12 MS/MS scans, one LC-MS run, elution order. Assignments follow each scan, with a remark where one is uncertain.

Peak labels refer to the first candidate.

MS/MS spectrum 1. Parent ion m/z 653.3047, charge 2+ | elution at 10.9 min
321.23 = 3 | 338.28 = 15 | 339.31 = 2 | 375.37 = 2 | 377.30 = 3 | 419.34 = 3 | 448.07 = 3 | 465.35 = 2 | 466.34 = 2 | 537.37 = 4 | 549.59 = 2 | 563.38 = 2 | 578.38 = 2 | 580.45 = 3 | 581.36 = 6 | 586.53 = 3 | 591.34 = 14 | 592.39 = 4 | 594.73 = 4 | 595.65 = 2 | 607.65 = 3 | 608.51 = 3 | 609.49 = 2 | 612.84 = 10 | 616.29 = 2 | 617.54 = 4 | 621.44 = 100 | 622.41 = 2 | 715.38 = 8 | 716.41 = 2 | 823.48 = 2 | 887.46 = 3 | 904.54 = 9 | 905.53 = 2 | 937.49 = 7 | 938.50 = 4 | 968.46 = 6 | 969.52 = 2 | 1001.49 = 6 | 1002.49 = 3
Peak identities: y2 (338.28) | b3 (591.34) | y5 (715.38) | b6 (968.46) | b3 13C (592.39) | b1 (419.34) | y7 (887.46) | y2-NH3 (321.23) | b6 13C (969.52) | a3 (563.38) | y5 13C (716.41)
Peptide: (itraq8)-NGDTM(ox)EYR (fairly confident)

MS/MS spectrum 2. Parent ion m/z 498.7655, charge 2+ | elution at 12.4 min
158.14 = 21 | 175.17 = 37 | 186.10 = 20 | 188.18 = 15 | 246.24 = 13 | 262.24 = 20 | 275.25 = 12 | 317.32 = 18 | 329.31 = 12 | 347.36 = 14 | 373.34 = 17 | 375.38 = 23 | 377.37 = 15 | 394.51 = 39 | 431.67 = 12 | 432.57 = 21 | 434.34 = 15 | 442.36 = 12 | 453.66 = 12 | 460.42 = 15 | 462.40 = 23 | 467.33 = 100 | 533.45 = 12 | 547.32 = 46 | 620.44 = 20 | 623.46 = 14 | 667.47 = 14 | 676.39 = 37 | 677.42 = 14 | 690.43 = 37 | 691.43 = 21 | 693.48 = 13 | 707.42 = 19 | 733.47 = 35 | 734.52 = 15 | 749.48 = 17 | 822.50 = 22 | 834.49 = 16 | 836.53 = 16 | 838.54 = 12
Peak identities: no ion series assigned
Peptide: unassigned

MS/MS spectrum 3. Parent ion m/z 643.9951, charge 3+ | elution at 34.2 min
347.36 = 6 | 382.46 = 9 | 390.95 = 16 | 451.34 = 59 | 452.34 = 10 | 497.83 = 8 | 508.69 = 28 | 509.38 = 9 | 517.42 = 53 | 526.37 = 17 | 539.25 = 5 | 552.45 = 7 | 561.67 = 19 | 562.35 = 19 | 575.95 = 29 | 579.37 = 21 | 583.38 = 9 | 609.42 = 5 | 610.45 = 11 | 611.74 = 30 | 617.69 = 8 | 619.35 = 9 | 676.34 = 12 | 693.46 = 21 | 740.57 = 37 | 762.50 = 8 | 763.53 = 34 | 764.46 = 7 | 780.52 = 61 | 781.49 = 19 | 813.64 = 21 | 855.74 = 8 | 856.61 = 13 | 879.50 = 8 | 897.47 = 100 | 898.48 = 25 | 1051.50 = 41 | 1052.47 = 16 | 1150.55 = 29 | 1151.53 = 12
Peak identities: no ion series assigned
Peptide: not identified

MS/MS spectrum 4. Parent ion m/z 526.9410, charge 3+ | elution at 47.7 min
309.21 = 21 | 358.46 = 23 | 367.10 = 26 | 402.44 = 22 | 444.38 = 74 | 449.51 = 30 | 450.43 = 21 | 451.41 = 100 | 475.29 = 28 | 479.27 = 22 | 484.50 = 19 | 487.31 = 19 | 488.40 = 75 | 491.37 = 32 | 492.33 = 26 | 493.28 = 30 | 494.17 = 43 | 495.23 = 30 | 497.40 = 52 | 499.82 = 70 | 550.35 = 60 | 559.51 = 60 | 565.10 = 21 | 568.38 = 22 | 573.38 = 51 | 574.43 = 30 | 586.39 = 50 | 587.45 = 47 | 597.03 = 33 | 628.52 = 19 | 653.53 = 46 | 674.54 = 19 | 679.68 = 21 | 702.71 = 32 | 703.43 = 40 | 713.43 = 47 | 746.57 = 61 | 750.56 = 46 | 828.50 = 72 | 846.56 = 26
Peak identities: no ion series assigned
Peptide: none found

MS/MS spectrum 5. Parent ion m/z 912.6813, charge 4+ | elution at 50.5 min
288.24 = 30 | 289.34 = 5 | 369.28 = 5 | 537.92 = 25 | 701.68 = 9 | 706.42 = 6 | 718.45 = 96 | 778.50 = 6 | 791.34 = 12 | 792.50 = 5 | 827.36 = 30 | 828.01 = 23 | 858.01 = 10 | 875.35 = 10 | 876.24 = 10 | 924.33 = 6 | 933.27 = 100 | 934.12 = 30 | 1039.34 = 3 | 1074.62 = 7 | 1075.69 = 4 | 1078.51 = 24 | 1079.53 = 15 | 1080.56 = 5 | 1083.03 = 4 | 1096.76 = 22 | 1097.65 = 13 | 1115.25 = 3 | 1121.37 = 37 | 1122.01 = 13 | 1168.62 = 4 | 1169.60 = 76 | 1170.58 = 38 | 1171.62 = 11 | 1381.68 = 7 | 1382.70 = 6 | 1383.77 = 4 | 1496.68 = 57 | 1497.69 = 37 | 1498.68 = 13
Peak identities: no ion series assigned
Peptide: no confident match

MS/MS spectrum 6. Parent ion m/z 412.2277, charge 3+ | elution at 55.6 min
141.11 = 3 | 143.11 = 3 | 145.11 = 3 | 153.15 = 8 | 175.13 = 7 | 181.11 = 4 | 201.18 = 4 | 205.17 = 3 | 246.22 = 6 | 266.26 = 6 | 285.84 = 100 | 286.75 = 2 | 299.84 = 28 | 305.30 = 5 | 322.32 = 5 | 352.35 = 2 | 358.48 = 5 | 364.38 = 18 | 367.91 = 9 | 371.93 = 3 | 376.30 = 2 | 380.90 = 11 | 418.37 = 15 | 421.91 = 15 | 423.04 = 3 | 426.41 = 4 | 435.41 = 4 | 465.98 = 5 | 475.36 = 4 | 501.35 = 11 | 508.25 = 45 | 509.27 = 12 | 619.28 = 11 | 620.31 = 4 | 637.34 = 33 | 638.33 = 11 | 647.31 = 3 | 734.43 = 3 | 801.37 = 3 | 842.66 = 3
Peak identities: y3 or b1 (418.37) | b4(2+) (380.90) | y1 (175.13) | y4 (475.36)
Peptide: (itraq8)-LQDVGNER (doubtful) or (itraq8)-LTPNAGSDR (doubtful)
Different peptides fit this precursor.

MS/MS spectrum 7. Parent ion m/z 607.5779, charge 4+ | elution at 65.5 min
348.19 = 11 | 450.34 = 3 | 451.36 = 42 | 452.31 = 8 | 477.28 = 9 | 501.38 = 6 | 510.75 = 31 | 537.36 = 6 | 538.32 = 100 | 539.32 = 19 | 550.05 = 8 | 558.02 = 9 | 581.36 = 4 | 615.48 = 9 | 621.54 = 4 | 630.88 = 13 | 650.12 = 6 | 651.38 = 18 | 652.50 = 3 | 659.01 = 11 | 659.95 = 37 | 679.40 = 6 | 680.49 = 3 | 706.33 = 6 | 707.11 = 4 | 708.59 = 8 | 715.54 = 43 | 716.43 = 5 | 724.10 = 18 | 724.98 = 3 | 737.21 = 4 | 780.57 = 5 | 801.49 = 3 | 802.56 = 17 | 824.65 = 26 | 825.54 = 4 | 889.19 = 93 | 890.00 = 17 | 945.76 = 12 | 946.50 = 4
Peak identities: y2 (538.32) | b14(2+) (889.19) | b11(2+) (715.54) | y1 (451.36) | b13(2+) (824.65) | y2 13C (539.32) | y3 (651.38) | b9(2+) (630.88) | b15(2+) (945.76) | b2 (581.36)
Peptide: (itraq8)-FEVSHGPSDVASMQLSK(itraq8) (fairly confident)

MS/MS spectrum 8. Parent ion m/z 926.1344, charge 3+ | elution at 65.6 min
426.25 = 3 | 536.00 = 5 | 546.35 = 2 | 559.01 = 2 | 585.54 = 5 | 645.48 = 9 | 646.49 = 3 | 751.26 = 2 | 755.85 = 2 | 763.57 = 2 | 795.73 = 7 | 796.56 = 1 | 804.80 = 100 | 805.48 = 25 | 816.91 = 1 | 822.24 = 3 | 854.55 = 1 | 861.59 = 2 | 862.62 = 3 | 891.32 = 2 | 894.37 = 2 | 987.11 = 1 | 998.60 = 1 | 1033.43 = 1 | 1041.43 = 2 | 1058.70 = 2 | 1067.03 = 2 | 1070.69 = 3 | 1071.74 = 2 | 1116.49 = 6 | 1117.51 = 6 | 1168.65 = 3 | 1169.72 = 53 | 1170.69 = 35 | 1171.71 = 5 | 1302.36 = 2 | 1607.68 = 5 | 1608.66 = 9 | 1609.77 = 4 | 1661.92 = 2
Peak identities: no ion series assigned
Peptide: unassigned

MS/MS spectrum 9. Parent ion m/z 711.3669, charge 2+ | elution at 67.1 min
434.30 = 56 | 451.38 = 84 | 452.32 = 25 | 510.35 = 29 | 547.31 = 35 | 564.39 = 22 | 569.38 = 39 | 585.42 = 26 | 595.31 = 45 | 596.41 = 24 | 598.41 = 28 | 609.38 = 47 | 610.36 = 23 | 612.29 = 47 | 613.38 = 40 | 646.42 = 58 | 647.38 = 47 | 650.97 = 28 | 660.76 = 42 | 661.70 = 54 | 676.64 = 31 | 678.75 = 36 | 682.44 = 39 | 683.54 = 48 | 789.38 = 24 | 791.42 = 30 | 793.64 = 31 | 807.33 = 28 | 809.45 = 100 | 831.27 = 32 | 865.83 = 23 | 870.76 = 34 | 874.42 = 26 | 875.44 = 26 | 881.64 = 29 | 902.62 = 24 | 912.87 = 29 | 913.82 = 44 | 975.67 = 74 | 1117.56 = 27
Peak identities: no ion series assigned
Peptide: no peptide assigned

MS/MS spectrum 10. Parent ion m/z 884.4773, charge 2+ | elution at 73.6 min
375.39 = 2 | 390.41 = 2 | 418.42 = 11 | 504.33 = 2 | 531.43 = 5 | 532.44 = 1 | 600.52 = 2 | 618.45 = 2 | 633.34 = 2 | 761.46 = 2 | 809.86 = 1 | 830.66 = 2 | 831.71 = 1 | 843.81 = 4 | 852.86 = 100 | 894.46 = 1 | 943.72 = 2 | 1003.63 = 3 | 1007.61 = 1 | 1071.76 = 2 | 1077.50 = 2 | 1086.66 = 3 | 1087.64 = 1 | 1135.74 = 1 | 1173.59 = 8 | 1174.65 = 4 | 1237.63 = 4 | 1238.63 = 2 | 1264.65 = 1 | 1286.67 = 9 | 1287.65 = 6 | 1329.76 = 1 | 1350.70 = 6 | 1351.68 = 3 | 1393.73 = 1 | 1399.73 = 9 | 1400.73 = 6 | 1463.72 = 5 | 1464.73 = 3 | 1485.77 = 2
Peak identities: b1 (418.42) | y11 (1350.70) | b2 (531.43) | y10 (1237.63) | y11 13C (1351.68) | y8 (1003.63) | y4 (504.33) | y10 13C (1238.63) | y6 (761.46) | b3 (618.45) | y5 (633.34) | b7 (1135.74) | b6 (1007.61) | b2 13C (532.44) | b9 (1393.73)
Peptide: (itraq8)-LLSM(ox)ELQEELSR (confident)

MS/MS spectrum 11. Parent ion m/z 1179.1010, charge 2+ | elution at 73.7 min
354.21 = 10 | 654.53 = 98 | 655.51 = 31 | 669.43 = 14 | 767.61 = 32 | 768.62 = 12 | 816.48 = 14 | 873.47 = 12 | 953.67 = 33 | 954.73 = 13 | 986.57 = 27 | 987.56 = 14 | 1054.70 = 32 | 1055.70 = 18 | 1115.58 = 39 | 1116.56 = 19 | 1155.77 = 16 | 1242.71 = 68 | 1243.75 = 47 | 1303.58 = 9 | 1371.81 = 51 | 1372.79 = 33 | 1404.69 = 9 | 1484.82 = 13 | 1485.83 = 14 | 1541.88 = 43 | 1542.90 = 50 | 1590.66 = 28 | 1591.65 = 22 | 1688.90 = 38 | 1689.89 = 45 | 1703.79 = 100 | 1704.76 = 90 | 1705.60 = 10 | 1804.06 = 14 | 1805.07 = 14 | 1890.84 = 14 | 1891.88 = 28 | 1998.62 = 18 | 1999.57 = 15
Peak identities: no ion series assigned
Peptide: no reliable match

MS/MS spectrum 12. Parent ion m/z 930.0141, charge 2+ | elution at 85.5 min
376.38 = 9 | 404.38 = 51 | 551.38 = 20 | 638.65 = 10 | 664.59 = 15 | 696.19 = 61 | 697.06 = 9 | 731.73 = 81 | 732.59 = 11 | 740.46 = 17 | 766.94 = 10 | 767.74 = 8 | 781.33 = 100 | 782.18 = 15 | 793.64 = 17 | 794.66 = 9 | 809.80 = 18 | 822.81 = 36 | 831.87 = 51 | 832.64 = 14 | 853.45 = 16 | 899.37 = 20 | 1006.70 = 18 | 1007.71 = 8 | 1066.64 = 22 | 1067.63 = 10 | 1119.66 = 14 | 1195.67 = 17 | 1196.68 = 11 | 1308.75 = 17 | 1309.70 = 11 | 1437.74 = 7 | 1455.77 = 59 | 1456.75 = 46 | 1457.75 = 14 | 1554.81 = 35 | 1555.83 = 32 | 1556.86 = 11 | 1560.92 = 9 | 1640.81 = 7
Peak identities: no ion series assigned
Peptide: none found

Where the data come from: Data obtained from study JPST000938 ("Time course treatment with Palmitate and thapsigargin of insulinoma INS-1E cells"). Sampled organism(s): Rattus rattus. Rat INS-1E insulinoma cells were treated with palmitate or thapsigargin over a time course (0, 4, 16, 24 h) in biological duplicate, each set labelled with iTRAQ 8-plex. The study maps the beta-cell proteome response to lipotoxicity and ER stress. Recorded for this sample: material: INS-1E insulinoma cells; strain: INS-1E. Proteins were digested with trypsin. MS/MS on LTQ Orbitrap Velos, fragmentation by CID. Fragment m/z values are accurate only to about 0.5.